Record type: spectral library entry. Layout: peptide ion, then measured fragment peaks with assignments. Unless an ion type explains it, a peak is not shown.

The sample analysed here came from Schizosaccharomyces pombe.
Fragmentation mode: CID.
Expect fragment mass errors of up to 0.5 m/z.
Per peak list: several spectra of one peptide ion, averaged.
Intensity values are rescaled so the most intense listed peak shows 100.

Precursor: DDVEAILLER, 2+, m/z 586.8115
> 175.20 / 5 <y1>
> 304.20 / 34 <y2>
> 330.10 / 9 <b3>
> 399.30 / 4 <y3-H2O>
> 417.30 / 56 <y3>
> 459.20 / 12 <b4>
> 512.40 / 12 <y4-H2O or b5-H2O>
> 530.30 / 100 <y4 or b5>
> 577.60 / 31 <precursor-H2O^2>
> 625.20 / 9 <b6-H2O>
> 643.40 / 87 <y5>
> 644.40 / 6 <y5+i>
> 696.60 / 5 <y6-H2O>
> 714.50 / 32 <y6>
> 738.50 / 6 <b7-H2O>
> 756.30 / 57 <b7>
> 757.30 / 6 <b7+i>
> 843.60 / 42 <y7>
> 851.50 / 5 <b8-H2O>
> 869.30 / 52 <b8>
> 942.70 / 8 <y8>
> 998.50 / 15 <b9>
Chance of being right: 0.99

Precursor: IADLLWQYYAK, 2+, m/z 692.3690
> 300.30 / 8 <b3>
> 381.20 / 8 <y3>
> 385.20 / 7 <a4>
> 395.30 / 3 <b4-H2O>
> 413.20 / 13 <b4>
> 414.30 / 3 <b4+i>
> 508.40 / 3 <b5-H2O>
> 526.30 / 23 <b5>
> 544.30 / 20 <y4>
> 545.30 / 4 <y4+i>
> 655.30 / 12 <y5-NH3>
> 656.40 / 5 <y5-NH3+i>
> 672.40 / 25 <y5>
> 673.40 / 15 <y5+i>
> 712.50 / 9 <b6>
> 840.40 / 12 <b7>
> 841.50 / 6 <b7+i>
> 858.40 / 100 <y6>
> 859.40 / 29 <y6+i>
> 971.50 / 31 <y7>
> 972.50 / 10 <y7+i>
> 985.60 / 3 <b8-H2O>
> 1003.50 / 10 <b8>
> 1004.60 / 3 <b8+i>
> 1084.60 / 5 <y8>
> 1166.50 / 10 <b9>
> 1167.50 / 6 <b9+i>
> 1199.50 / 13 <y9>
> 1200.50 / 6 <y9+i>
> 1237.50 / 6 <b10>
> 1238.60 / 4 <b10+i>
Chance of being right: 0.99

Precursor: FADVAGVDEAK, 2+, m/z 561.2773
> 191.20 / 5 <a2>
> 218.10 / 3 <y2>
> 219.20 / 10 <b2>
> 334.20 / 26 <b3>
> 347.20 / 3 <y3>
> 405.10 / 26 <a4>
> 433.20 / 22 <b4>
> 444.20 / 3 <y4-H2O>
> 462.30 / 21 <y4>
> 504.20 / 43 <b5>
> 505.20 / 5 <b5+i>
> 543.20 / 19 <b6-H2O>
> 552.40 / 31 <precursor-H2O^2>
> 618.30 / 98 <y6>
> 619.40 / 14 <y6+i>
> 642.30 / 3 <b7-H2O>
> 660.30 / 13 <b7>
> 661.40 / 3 <b7+i>
> 689.30 / 100 <y7>
> 690.30 / 16 <y7+i>
> 775.30 / 4 <b8>
> 788.50 / 18 <y8>
> 789.50 / 4 <y8+i>
> 903.40 / 60 <y9>
> 904.50 / 15 <y9+i>
> 974.50 / 5 <y10>
> 975.50 / 5 <b10>
Chance of being right: 0.99

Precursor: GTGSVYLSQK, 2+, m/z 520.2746
> 159.10 / 1 <b2>
> 285.10 / 1 <b4-H2O>
> 303.00 / 2 <b4>
> 362.20 / 20 <y3>
> 384.20 / 15 <b5-H2O>
> 402.20 / 6 <b5>
> 432.20 / 3 <y8-H2O^2>
> 441.30 / 5 <y8^2>
> 475.30 / 9 <y4>
> 511.30 / 100 <precursor-H2O^2>
> 547.30 / 5 <b6-H2O>
> 638.30 / 40 <y5>
> 639.40 / 4 <y5+i>
> 660.30 / 14 <b7-H2O>
> 661.20 / 1 <b7-H2O+i>
> 678.30 / 5 <b7>
> 737.40 / 11 <y6>
> 738.50 / 1 <y6+i>
> 747.30 / 2 <b8-H2O>
> 765.40 / 1 <b8>
> 824.50 / 3 <y7>
> 875.40 / 2 <b9-H2O>
> 881.50 / 16 <y8>
> 882.40 / 2 <y8+i>
> 893.30 / 3 <b9>
> 894.40 / 1 <b9+i>
Chance of being right: 0.99